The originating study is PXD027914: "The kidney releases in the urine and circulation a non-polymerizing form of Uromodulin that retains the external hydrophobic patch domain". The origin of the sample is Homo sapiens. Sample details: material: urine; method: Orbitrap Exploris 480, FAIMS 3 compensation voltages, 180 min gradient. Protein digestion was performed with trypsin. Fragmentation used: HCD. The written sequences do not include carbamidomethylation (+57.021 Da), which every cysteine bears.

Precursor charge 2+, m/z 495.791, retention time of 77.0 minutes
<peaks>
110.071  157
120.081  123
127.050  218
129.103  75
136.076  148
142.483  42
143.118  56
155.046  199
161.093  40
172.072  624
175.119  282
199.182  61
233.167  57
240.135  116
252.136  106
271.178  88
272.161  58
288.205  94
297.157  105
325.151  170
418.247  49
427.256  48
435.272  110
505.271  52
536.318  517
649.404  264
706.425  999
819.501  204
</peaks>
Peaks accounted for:
175.119	y1
288.205	y2
435.272	y3
536.318	y4
649.404	y5
706.425	y6
819.501	y7
172.072	b2
271.178	y2-NH3
418.247	y3-NH3
155.046	b2-NH3
325.151	b4-NH3
272.161	int GLT
120.081	imm F
Rank 1: GNLGLTFLR
How sure: almost certain, 99%
Modifications: none
Molecular formula: C45H75N13O12
Explained intensity: 75%
Protein match: N-acetylmuramoyl-L-alanine amidase (PGLYRP2, Q96PD5)
Residues: 225-233
Order not fixed by the main ion series: G1-N2